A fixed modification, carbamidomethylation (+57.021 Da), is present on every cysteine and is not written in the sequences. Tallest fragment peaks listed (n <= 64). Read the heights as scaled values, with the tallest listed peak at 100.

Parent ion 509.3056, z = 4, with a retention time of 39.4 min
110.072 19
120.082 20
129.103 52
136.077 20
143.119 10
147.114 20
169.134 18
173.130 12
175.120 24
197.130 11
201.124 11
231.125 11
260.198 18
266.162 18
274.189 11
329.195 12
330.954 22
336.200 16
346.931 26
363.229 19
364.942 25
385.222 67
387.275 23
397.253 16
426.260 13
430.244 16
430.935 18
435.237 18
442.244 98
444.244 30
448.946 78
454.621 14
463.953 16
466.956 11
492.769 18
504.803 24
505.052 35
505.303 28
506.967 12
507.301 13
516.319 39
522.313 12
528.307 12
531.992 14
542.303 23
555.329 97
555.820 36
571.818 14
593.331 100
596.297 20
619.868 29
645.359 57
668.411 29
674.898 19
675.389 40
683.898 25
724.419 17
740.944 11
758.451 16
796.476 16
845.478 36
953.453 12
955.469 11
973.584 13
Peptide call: RAVDLIQKHKSIEEIVR
Assignment confidence: secure, 99%
Modified residues: none; Molecular formula: C89H156N28O26; Theoretical neutral mass: 2033.1746 Da; Error: +9.2 ppm; Explained intensity: 50%; Cleavages seen: 13 of 16; Order taken from the database: R1-D4
Fragment annotation:
110.072 19 imm. H
120.082 20 n/a
129.103 52 n/a
136.077 20 n/a
143.119 10 n/a
147.114 20 n/a
169.134 18 n/a
173.130 12 int. SI-CO
175.120 24 y1
197.130 11 n/a
201.124 11 int. SI
231.125 11 n/a
260.198 18 n/a
266.162 18 int. KH
274.189 11 y2
329.195 12 n/a
330.954 22 n/a
336.200 16 n/a
346.931 26 n/a
363.229 19 n/a
364.942 25 n/a
385.222 67 n/a
387.275 23 y3
397.253 16 n/a
426.260 13 b11³⁺
430.244 16 n/a
430.935 18 n/a
435.237 18 n/a
442.244 98 b4
444.244 30 n/a
448.946 78 n/a
454.621 14 n/a
463.953 16 b12³⁺
466.956 11 n/a
492.769 18 n/a
504.803 24 prec-H2O⁴⁺
505.052 35 prec-NH3⁴⁺
505.303 28 prec-NH3⁴⁺ iso1
506.967 12 b13³⁺
507.301 13 b13³⁺ iso1
516.319 39 y4
522.313 12 b9-H2O²⁺
528.307 12 n/a
531.992 14 n/a
542.303 23 n/a
555.329 97 b5
555.820 36 y9²⁺
571.818 14 n/a
593.331 100 n/a
596.297 20 n/a
619.868 29 y10²⁺
645.359 57 y5
668.411 29 b6
674.898 19 y11-H2O²⁺
675.389 40 y11-NH3²⁺
683.898 25 y11²⁺
724.419 17 n/a
740.944 11 n/a
758.451 16 y6
796.476 16 b7
845.478 36 y7
953.453 12 n/a
955.469 11 n/a
973.584 13 y8

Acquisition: The sample was sourced from Homo sapiens. Digestion protease: trypsin. The technique used to fragment the peptides was HCD.